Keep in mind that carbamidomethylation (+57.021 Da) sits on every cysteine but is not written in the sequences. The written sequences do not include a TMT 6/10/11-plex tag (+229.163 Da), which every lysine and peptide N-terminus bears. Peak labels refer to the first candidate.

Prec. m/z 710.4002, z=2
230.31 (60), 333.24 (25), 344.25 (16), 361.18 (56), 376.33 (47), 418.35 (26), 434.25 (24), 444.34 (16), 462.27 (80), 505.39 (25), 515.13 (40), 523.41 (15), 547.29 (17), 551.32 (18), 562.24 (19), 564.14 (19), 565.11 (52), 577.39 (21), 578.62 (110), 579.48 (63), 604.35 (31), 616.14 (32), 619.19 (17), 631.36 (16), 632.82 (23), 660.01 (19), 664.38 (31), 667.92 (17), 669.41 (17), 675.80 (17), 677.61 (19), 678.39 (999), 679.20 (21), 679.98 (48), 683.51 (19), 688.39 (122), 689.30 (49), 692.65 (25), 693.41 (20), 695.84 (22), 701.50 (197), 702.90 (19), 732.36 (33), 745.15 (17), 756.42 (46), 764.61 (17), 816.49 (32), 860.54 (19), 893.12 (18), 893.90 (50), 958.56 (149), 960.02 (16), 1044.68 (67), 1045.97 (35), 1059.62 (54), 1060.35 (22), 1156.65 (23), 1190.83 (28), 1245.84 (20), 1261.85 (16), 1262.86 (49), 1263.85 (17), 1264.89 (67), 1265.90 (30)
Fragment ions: {"376.33": "y(1) +K", "505.39": "y(2) +E", "604.35": "y(3) +V", "958.56": "y(7)", "1059.62": "y(8) +T", "361.18": "b(1) +M", "462.27": "b(2) +T", "688.39": "b(4) +PE", "816.49": "b(6) +GA", "1044.68": "b(8) +VE", "333.24": "a(1)", "434.25": "a(2)", "701.50": "p-H2O²⁺", "689.30": "b(4) M+1"}
Putative IDs:
#1 MTPEGAVEK [99%]
Calculated monoisotopic mass: 1418.7845 Da | Cleavages seen: 6 of 8 | Protein match: Actin (PAPYR_2282, A0ABQ8UT34) | Location: 203-211

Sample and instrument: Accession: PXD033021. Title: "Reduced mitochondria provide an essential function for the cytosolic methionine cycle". Origin (species): Paratrimastix pyriformis. Sample details: material: cells; tmt channels: differential centrifugation subcellular fractions (LOPIT). For digestion, trypsin was used. Instrument and fragmentation method: Orbitrap Fusion, CID. Low-resolution MS/MS; allow 0.5 m/z on fragment masses.